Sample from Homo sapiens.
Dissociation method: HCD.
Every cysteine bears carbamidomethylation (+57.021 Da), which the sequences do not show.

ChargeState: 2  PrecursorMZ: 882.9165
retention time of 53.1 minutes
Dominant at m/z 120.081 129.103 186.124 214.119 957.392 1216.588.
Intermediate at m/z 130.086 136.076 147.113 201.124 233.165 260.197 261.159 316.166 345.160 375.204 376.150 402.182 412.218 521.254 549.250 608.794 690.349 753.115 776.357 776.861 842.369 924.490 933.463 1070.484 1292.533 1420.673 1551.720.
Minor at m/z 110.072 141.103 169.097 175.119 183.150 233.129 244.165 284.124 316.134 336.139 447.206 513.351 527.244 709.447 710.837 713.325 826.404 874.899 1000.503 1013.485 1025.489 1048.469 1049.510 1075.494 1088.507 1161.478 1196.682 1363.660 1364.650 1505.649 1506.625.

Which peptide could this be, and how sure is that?
#1 NVMGFPADKDWEDIK (99%)

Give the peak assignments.
F immonium 120.081, y1-H2O 129.103, y1-NH3 130.086, int. PA-CO 141.103, y1 147.113, int. PA 169.097, a2 186.124, b2 214.119, y2 260.197, int. PAD 284.124, int. FPA 316.166, int. MGF 336.139, b3 345.160, b4 402.182, int. PADK 412.218, a5 521.254, int. PADKD 527.244, b5 549.250, y10^2+ 608.794, y5 690.349, y12^2+ 710.837, int. PADKDW 713.325, y13^2+ 776.357, y13^2+ 13C 776.861, y7 933.463, b10 1075.494, y10 1216.588, y11 1363.660, y12 1420.673, b13 1505.649, y13 1551.720